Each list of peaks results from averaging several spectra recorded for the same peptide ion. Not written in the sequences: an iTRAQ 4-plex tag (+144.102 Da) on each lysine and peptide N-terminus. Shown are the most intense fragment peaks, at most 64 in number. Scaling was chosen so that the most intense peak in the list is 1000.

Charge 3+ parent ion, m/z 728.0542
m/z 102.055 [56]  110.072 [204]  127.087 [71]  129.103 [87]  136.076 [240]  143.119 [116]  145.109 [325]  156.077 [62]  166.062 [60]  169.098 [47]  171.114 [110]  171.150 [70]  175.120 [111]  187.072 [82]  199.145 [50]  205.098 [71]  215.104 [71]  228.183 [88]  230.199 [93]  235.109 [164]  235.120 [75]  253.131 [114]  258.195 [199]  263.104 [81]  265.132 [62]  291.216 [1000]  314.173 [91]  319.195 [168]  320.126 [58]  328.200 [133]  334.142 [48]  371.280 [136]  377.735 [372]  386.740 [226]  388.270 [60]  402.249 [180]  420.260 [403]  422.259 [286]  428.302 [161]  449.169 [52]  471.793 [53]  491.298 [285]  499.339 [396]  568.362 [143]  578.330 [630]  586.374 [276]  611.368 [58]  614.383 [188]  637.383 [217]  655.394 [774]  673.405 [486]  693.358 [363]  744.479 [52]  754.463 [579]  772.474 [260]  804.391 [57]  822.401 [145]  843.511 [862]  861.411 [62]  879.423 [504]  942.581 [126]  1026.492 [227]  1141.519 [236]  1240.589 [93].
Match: IIGASSVAVVDFGEDSAEK (confidence 99%)
Modified residues: only the fixed ones
Molecular formula: C90[13C]6H156N22[15N]2O33
Protein: Small ribosomal subunit protein eS12 (RPS12, O97249)
Position in protein: 111-129
Residues the ladder does not order: none
Fragment ions: 291.216 = y1, 843.511 = b8, 655.394 = b6-H2O, 578.330 = y4, 754.463 = b7-H2O, 879.423 = y7, 673.405 = b6, 420.260 = y2, 499.339 = b4, 693.358 = y5, 145.109 = cleaved tag, 491.298 = y3, 586.374 = b5, 772.474 = b7, 1141.519 = y9, 1026.492 = y8, 258.195 = b1, 402.249 = y2-H2O, 235.109 = DF-CO internal, 428.302 = b3, 822.401 = y6, 568.362 = b5-H2O, 371.280 = b2, 942.581 = b9, 143.119 = IG-CO internal, 171.114 = IG internal, 1240.589 = y10, 230.199 = a1, 314.173 = VVD internal, 187.072 = GE internal, 263.104 = DF internal, 215.104 = VD internal, 205.098 = FG internal, 171.150 = VV-CO internal, 861.411 = y7-H2O, 320.126 = DFG internal, 804.391 = y6-H2O, 102.055 = E immonium, 449.169 = DFGE internal, 744.479 = a7, 199.145 = VV internal, 334.142 = FGE internal

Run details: Sample origin: Plasmodium falciparum. Tandem mass spectra were obtained by HCD.